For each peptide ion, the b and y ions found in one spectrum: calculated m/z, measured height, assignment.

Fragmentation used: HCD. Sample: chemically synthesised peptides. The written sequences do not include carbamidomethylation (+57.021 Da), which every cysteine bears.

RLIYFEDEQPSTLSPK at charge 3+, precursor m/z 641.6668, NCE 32
147.113|0.09 <y1>
244.166|0.24 <y2>
270.192|0.03 <b2>
331.198|0.20 <y3>
347.208|0.04 <b5^2+>
365.211|0.26 <y7^2+>
383.277|0.21 <b3>
411.729|0.02 <b6^2+>
444.282|0.03 <y4>
469.243|0.03 <b7^2+>
493.761|0.02 <y9^2+>
533.764|0.02 <b8^2+>
545.329|0.06 <y5>
546.340|0.41 <b4>
632.361|0.14 <y6>
693.408|0.36 <b5>
729.414|1.00 <y7>
822.451|0.37 <b6>
857.473|0.07 <y8>
937.478|0.46 <b7>
986.515|0.02 <y9>
1066.520|0.27 <b8>
1101.542|0.02 <y10>
1194.579|0.13 <b9>

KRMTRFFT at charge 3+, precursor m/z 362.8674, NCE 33
120.066|1.00 <y1>
259.149|0.46 <b4^2+>
337.200|0.56 <b5^2+>
410.734|0.29 <b6^2+>
479.750|0.11 <y7^2+>
484.268|0.08 <b7^2+>
517.292|0.09 <b4>

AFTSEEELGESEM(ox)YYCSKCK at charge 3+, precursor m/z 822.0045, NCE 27
147.113|0.05 <y1>
219.113|1.00 <b2>
307.143|0.22 <y2>
320.160|0.39 <b3>
407.193|0.03 <b4>
423.186|0.03 <y6^2+>
435.238|0.07 <y3>
504.717|0.03 <y7^2+>
522.270|0.14 <y4>
536.235|0.03 <b5>
578.235|0.06 <y8^2+>
665.278|0.05 <b6>
682.301|0.19 <y5>
686.273|0.12 <y10^2+>
750.794|0.10 <y11^2+>
779.305|0.43 <y12^2+>
794.320|0.04 <b7>
835.847|0.29 <y13^2+>
845.364|0.15 <y6>
900.368|0.22 <y14^2+>
964.889|0.28 <y15^2+>
1008.428|0.11 <y7>
1029.411|0.22 <y16^2+>
1072.927|0.32 <y17^2+>
1123.450|0.37 <y18^2+>
1155.463|0.05 <y8>
1371.538|0.09 <y10>
1500.580|0.04 <y11>
1557.602|0.09 <y12>

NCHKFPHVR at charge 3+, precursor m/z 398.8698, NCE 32
175.119|0.37 <y1>
206.127|0.16 <y3^2+>
254.653|0.42 <y4^2+>
274.187|0.40 <y2>
275.081|0.05 <b2>
328.187|0.05 <y5^2+>
392.235|0.07 <y6^2+>
411.246|0.50 <y3>
412.140|0.05 <b3>
460.764|0.15 <y7^2+>
508.299|1.00 <y4>
540.235|0.05 <b4>
540.780|0.04 <y8^2+>
655.367|0.35 <y5>
687.303|0.02 <b5>
783.462|0.17 <y6>

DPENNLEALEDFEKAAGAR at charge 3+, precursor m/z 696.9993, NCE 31
175.119|0.17 <y1>
213.087|0.51 <b2>
246.156|0.03 <y2>
287.177|0.09 <y6^2+>
303.178|0.19 <y3>
342.130|0.40 <b3>
351.698|0.04 <y7^2+>
374.215|0.31 <y4>
425.233|0.23 <y8^2+>
445.252|0.56 <y5>
456.173|0.18 <b4>
482.746|0.26 <y9^2+>
547.267|0.34 <y10^2+>
570.215|0.18 <b5>
573.347|0.41 <y6>
603.809|0.45 <y11^2+>
639.328|0.93 <y12^2+>
683.299|0.15 <b6>
702.389|0.30 <y7>
703.849|1.00 <y13^2+>
760.391|0.63 <y14^2+>
812.342|0.03 <b7>
817.413|0.39 <y15^2+>
849.458|0.27 <y8>
858.392|0.03 <b15^2+>
874.434|0.56 <y16^2+>
883.379|0.10 <b8>
938.955|0.26 <y17^2+>
964.485|0.40 <y9>
987.482|0.02 <y18^2+>
996.463|0.05 <b9>
1093.527|0.46 <y10>
1125.506|0.03 <b10>
1206.611|0.26 <y11>
1277.648|0.24 <y12>
1406.691|0.15 <y13>
1519.775|0.03 <y14>

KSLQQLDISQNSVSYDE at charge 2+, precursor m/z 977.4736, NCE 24
148.060|0.05 <y1>
216.134|0.03 <b2>
263.087|0.76 <y2>
329.218|0.07 <b3>
426.151|0.37 <y3>
457.277|0.12 <b4>
513.183|0.79 <y4>
571.314|0.02 <b10^2+>
585.336|0.13 <b5>
612.251|0.18 <y5>
628.336|0.12 <b11^2+>
671.852|0.40 <b12^2+>
698.420|0.46 <b6>
699.283|0.12 <y6>
721.386|0.11 <b13^2+>
764.902|0.23 <b14^2+>
813.326|0.09 <y7>
846.434|0.06 <b15^2+>
903.947|0.19 <b16^2+>
926.531|1.00 <b8>
941.385|0.08 <y8>
1013.563|0.20 <b9>
1028.417|0.32 <y9>
1141.621|0.24 <b10>
1255.664|0.14 <b11>
1342.696|0.11 <b12>
1369.612|0.02 <y12>
1441.765|0.35 <b13>
1497.670|0.01 <y13>
1528.797|0.05 <b14>

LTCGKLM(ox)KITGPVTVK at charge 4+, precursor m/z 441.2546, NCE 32
147.113|0.57 <y1>
215.139|0.26 <b2>
246.181|0.18 <y2>
272.179|0.13 <y5^2+>
300.689|0.02 <y6^2+>
337.189|0.08 <b6^2+>
347.229|0.34 <y3>
351.213|0.02 <y7^2+>
407.223|0.02 <b11^3+>
407.755|0.01 <y8^2+>
446.297|0.12 <y4>
471.803|0.03 <y9^2+>
474.754|0.08 <b8^2+>
506.279|0.01 <b14^3+>
516.626|0.15 <y14^3+>
539.302|0.01 <b15^3+>
543.350|0.20 <y5>
545.320|0.05 <y10^2+>
550.309|0.14 <y15^3+>
560.286|0.06 <b5>
600.372|0.40 <y6>
601.862|0.07 <y11^2+>
610.331|0.04 <b11^2+>
665.910|0.03 <y12^2+>
673.370|0.01 <b6>
694.421|0.27 <y13^2+>
701.419|1.00 <y7>
774.436|0.08 <y14^2+>
814.503|0.21 <y8>
820.406|0.01 <b7>
942.598|0.07 <y9>
948.501|0.02 <b8>
1089.634|0.02 <y10>